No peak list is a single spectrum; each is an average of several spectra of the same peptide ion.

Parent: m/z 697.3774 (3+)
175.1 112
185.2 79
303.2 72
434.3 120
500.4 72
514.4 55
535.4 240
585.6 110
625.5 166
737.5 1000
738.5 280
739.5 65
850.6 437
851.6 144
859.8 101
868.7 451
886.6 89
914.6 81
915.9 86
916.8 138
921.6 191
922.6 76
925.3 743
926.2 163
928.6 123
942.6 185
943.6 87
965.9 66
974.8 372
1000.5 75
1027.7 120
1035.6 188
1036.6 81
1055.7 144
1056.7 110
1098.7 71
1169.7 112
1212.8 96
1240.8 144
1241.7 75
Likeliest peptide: AAVLNRPGYLNALTTTMGAR (near certain, 99%)
Modifications: none
Elemental formula: C90H152N28O27S
Calculated monoisotopic mass: 2089.1102 Da
Order not fixed by the main ion series: N5-R6, P7-Y9, G18-A19
Interpreted peaks:
y(1) 175.1
y(3) 303.2
y(4) 434.3
y(5) 535.4
b(11)(2+) 585.6
b(6) 625.5
y(7) 737.5
y(7)+i 738.5
y(8) 850.6
y(8)+i 851.6
y(16)(2+) 868.7
y(9) 921.6
y(9)+i 922.6
y(17)(2+) 925.3
b(9) 942.6
b(9)+i 943.6
y(18)(2+) 974.8
y(10) 1035.6
y(10)+i 1036.6
b(10) 1055.7
b(10)+i 1056.7
b(11) 1169.7
b(12) 1240.8
b(12)+i 1241.7

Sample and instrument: Derived from Zea mays. Fragmented by HCD. Fragment tolerance: 0.5 m/z.